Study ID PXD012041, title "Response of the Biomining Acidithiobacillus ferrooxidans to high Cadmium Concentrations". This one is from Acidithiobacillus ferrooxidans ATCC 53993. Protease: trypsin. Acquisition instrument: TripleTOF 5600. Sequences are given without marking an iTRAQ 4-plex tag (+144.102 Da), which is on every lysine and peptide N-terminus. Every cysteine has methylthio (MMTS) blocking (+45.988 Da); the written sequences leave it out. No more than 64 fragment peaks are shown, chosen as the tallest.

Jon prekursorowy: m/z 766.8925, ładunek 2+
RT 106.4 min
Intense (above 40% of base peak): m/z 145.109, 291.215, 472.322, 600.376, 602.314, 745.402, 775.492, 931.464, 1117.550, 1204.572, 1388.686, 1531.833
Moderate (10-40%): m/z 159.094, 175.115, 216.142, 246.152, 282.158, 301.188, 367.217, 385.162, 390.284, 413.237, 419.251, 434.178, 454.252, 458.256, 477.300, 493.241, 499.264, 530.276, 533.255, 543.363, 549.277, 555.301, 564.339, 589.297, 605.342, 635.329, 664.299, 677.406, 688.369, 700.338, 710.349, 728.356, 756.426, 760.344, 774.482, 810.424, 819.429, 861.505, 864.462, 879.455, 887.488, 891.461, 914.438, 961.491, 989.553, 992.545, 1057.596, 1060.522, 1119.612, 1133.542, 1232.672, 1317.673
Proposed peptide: ALSGEWPVSMGVR (firm, 99%)
Chemical formula: C65[13C]3H109N18[15N]O19S | Calculated mass: 1531.7939 Da | Error: -15.3 ppm | Matched intensity: 20% | Backbone bonds with an ion: 7 of 12 | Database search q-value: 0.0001 | Protein match: Phosphoenolpyruvate-protein phosphotransferase (ptsP, A0A2W1KF51) | Species: Acidithiobacillus ferrooxidans | Observed mass: 1531.770 Da | Residues whose order the peaks leave open: P7-V8, S9-R13
Assignments:
  549.277 y5
  745.402 y7
  931.464 y8
  1060.522 y9
  1117.550 y10
  1204.572 y11
  1317.673 y12
  216.142 b1
  914.438 y8-17
  159.094 imm. W
  145.109 tag ion